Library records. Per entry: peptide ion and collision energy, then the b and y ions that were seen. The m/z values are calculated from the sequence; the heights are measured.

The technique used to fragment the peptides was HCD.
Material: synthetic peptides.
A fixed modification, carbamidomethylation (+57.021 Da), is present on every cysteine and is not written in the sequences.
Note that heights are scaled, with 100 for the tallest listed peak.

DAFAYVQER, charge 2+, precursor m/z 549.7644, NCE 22
-----
175.119 (4) y1
187.071 (24) b2
304.162 (7) y2
334.140 (66) b3
347.680 (4) y5^2+
383.198 (2) y6^2+
405.177 (42) b4
432.220 (26) y3
456.732 (74) y7^2+
492.251 (2) y8^2+
531.289 (52) y4
568.240 (13) b5
667.309 (5) b6
694.352 (100) y5
765.389 (84) y6
912.457 (21) y7
-----

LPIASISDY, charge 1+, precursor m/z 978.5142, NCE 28
-----
182.081 (7) y1
211.144 (48) b2
297.108 (6) y2
324.228 (35) b3
384.140 (20) y3
395.265 (88) b4
482.297 (100) b5
497.224 (7) y4
584.256 (9) y5
595.381 (48) b6
655.293 (20) y6
682.413 (26) b7
768.377 (3) y7
797.440 (57) b8
865.430 (26) y8
-----

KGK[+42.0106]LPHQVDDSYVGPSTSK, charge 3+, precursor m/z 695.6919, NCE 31
-----
147.113 (12) y1
234.145 (14) y2
352.216 (9) b6^2+
416.245 (100) b7^2+
465.780 (27) b8^2+
469.313 (15) b4
519.277 (15) y5
523.293 (12) b9^2+
576.299 (72) y6
580.807 (20) b10^2+
624.323 (42) b11^2+
675.367 (48) y7
703.425 (53) b6
705.854 (36) b12^2+
755.388 (12) b13^2+
760.355 (13) y14^2+
783.899 (8) b14^2+
808.881 (14) y15^2+
838.430 (12) y8
925.463 (29) y9
978.987 (46) y18^2+
1040.490 (24) y10
1155.516 (40) y11
1254.585 (38) y12
-----

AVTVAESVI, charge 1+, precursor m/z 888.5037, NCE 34
-----
171.113 (12) b2
272.160 (32) b3
318.202 (6) y3
371.229 (32) b4
442.266 (18) b5
571.309 (100) b6
658.341 (10) b7
757.409 (8) b8
-----

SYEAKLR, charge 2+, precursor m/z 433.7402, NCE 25
-----
175.119 (12) y1
244.171 (3) y4^2+
251.103 (38) b2
288.203 (10) y2
308.692 (17) y5^2+
380.145 (11) b3
390.224 (26) y6^2+
416.298 (14) y3
451.182 (3) b4
487.335 (56) y4
616.378 (100) y5
779.441 (1) y6
-----

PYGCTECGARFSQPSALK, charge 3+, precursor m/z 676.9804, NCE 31
-----
147.113 (16) y1
260.197 (14) y2
261.123 (22) b2
318.145 (9) b3
331.234 (5) y3
478.175 (3) b4
515.319 (19) y5
579.223 (1) b5
661.338 (6) y12^2+
693.782 (1) b12^2+
708.266 (1) b6
725.859 (6) y13^2+
757.811 (7) b13^2+
776.383 (15) y14^2+
849.854 (4) b15^2+
856.398 (13) y15^2+
884.909 (100) y16^2+
966.441 (53) y17^2+
-----

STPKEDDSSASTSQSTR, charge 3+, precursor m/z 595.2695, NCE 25
-----
175.119 (4) y1
189.087 (59) b2
246.132 (3) y4^2+
276.167 (8) y2
289.648 (7) y5^2+
340.172 (15) y6^2+
363.199 (27) y3
383.688 (21) y7^2+
419.207 (8) y8^2+
430.685 (5) b8^2+
462.723 (3) y9^2+
474.201 (11) b9^2+
491.257 (41) y4
506.239 (1) y10^2+
509.720 (15) b10^2+
553.236 (14) b11^2+
578.289 (100) y5
658.304 (1) b6
679.337 (69) y6
711.305 (1) b14^2+
754.821 (1) b15^2+
766.369 (100) y7
773.331 (7) b7
798.361 (53) y15^2+
837.406 (21) y8
860.363 (11) b8
924.438 (4) y9
947.395 (19) b9
1018.432 (19) b10
1105.464 (4) b11
-----

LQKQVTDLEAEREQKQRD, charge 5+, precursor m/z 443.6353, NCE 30
-----
242.150 (8) b2
290.146 (3) y2
320.505 (1) y7^3+
337.683 (2) y5^2+
370.245 (2) b3
387.199 (6) y9^3+
407.227 (3) b7^2+
418.204 (10) y3
430.213 (4) y10^3+
467.908 (10) y11^3+
480.254 (7) y7^2+
498.303 (10) b4
506.250 (7) y12^3+
514.270 (3) b13^3+
539.932 (8) y13^3+
544.776 (16) y8^2+
546.299 (4) y4
580.294 (97) y9^2+
597.372 (1) b5
644.816 (100) y10^2+
658.340 (1) y16^3+
674.358 (2) y5
701.358 (38) y11^2+
758.871 (24) y12^2+
803.401 (1) y6
809.395 (9) y13^2+
813.446 (2) b7
858.929 (1) y14^2+
-----

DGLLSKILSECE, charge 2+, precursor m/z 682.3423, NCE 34
-----
148.060 (51) y1
173.056 (8) b2
286.140 (72) b3
308.091 (100) y2
399.224 (14) b4
437.134 (5) y3
486.256 (9) b5
524.166 (8) y4
539.776 (2) y9^2+
614.351 (6) b6
637.250 (7) y5
727.435 (24) b7
750.334 (4) y6
840.519 (21) b8
878.429 (8) y7
927.551 (5) b9
965.461 (30) y8
1056.594 (6) b10
1078.545 (17) y9
-----

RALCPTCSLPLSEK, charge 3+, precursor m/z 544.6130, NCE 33
-----
147.113 (12) y1
228.146 (2) b2
251.134 (6) b4^2+
276.155 (5) y2
287.166 (12) y5^2+
299.660 (2) b5^2+
341.230 (22) b3
350.184 (23) b6^2+
363.187 (28) y3
467.239 (2) y8^2+
473.715 (2) b8^2+
476.271 (6) y4
501.260 (89) b4
566.289 (3) y10^2+
573.324 (100) y5
635.326 (6) b11^2+
686.408 (11) y6
699.361 (14) b6
773.440 (26) y7
859.391 (2) b7
933.471 (22) y8
946.423 (8) b8
1034.519 (3) y9
1059.507 (3) b9
1131.571 (2) y10
-----

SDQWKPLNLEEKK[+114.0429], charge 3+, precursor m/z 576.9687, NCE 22
-----
131.081 (2) y1^2+
203.066 (32) b2
261.156 (5) y1
324.172 (3) y4^2+
331.125 (22) b3
371.680 (2) b6^2+
380.714 (14) y5^2+
389.251 (3) y2
428.222 (3) b7^2+
437.735 (7) y6^2+
485.243 (21) b8^2+
517.204 (16) b4
518.293 (26) y3
541.785 (17) b9^2+
542.803 (17) y8^2+
606.306 (6) b10^2+
606.851 (42) y9^2+
645.299 (3) b5
647.336 (51) y4
699.891 (100) y10^2+
760.420 (26) y5
763.920 (48) y11^2+
821.433 (5) y12^2+
855.436 (10) b7
874.463 (7) y6
969.479 (19) b8
1082.563 (2) b9
1084.600 (7) y8
-----

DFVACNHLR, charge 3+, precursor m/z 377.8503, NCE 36
-----
175.119 (99) y1
213.135 (16) y3^2+
263.103 (17) b2
270.156 (7) y4^2+
288.203 (60) y2
350.171 (34) y5^2+
385.690 (29) y6^2+
425.262 (54) y3
479.216 (8) b8^2+
539.305 (100) y4
699.336 (78) y5
770.373 (68) y6
-----